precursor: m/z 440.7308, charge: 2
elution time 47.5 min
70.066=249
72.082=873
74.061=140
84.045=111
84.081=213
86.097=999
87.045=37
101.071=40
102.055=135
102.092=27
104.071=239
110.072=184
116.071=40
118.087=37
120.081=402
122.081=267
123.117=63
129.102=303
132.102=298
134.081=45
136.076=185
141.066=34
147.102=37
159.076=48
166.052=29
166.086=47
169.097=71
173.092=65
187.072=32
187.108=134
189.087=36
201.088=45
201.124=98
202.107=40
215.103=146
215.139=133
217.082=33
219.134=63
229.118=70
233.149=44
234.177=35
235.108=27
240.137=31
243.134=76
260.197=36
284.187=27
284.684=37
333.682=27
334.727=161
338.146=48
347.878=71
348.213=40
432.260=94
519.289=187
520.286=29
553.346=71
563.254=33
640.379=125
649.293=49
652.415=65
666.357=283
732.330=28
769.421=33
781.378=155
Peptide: VDFSGRTV, 99%
Modifications: none
Formula: C38H61N11O13
Calculated monoisotopic mass: 879.4450 Da
Matched intensity: 34%
Bond coverage: 6 of 7
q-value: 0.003
Protein match: DNA-directed RNA polymerase III subunit RPC1 (POLR3A, O14802)
Residues: 361-368
Peak labels:
imm. V: 72.082
imm. F: 120.081
y6: 666.357
y5: 519.289
y7: 781.378
b2: 215.103
imm. T: 74.061
a2: 187.108
y2-H2O: 201.124
y4: 432.260
y2: 219.134
y1: 118.087
y6++: 333.682

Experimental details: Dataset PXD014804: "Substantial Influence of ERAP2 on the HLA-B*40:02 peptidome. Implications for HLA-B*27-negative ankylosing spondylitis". Source species: Homo sapiens. Digestion protocol: none (no protease). For these measurements the instrument was Q Exactive and fragmentation was done by HCD.